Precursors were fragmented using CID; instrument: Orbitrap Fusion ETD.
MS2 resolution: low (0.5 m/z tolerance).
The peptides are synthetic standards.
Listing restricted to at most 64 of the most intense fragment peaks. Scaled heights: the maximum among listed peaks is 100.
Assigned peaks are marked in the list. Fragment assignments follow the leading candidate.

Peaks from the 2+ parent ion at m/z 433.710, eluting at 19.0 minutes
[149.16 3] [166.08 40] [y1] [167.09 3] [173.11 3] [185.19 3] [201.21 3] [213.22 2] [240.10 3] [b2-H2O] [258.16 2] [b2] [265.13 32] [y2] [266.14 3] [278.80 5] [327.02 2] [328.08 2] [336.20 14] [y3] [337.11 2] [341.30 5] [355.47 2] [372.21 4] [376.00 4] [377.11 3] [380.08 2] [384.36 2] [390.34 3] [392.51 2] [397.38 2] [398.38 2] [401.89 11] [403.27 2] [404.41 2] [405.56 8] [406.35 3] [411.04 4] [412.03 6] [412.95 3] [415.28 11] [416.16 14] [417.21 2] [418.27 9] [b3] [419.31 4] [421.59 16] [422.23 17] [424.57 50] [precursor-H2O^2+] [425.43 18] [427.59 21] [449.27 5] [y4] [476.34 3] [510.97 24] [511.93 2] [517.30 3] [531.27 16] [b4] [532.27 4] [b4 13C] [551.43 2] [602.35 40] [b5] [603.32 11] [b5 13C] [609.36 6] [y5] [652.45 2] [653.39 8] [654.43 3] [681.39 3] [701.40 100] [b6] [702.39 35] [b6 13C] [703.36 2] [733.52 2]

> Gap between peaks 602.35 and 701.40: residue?
The interval measures 99.05 and matches valine (V), residue mass 99.07.

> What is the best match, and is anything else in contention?
KEC(cam)LAVM(ox)
How sure: 99%
Other possibilities: none in contention

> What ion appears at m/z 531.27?
It is b4 at m/z 531.27: the first 4 residues (KECL), charge 1+.

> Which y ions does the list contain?
y1, y2, y3, y4 and y5.